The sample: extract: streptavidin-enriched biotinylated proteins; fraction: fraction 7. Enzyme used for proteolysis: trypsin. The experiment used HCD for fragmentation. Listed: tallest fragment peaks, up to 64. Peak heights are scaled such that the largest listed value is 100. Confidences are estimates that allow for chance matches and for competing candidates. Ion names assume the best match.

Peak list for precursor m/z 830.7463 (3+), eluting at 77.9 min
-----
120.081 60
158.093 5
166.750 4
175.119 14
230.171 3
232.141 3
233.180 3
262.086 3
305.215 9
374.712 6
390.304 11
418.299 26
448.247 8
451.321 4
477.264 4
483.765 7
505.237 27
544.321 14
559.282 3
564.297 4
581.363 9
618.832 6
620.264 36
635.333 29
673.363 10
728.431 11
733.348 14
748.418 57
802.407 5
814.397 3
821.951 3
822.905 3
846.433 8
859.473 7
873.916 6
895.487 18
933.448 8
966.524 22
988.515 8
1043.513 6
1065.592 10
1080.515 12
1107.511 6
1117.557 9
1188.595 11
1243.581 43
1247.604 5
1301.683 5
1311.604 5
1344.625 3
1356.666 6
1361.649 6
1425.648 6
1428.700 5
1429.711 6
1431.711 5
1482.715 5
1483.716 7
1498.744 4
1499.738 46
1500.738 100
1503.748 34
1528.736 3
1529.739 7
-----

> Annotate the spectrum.
175.12  y1
505.24  y5
620.26  y6
733.35  y7
846.43  y8
1107.51  y10
1311.60  y12
1425.65  y13
477.26  b2
564.30  b3
635.33  b4
748.42  b5
895.49  b6
966.52  b7
1065.59  b8
158.09  y1-NH3
1043.51  y10-CH4SO
1247.60  y12-CH4SO
1361.65  y13-CH4SO
120.08  immonium F
305.22  intact tag

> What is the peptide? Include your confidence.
{"[TMTpro]-GDSALFAVNGFNM[Oxidation]LIN[Deamidated]GGSER": 0.99}

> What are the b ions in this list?
b2, b3, b4, b5, b6, b7 and b8.

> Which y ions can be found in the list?
y1, y5, y6, y7, y8, y10, y12 and y13.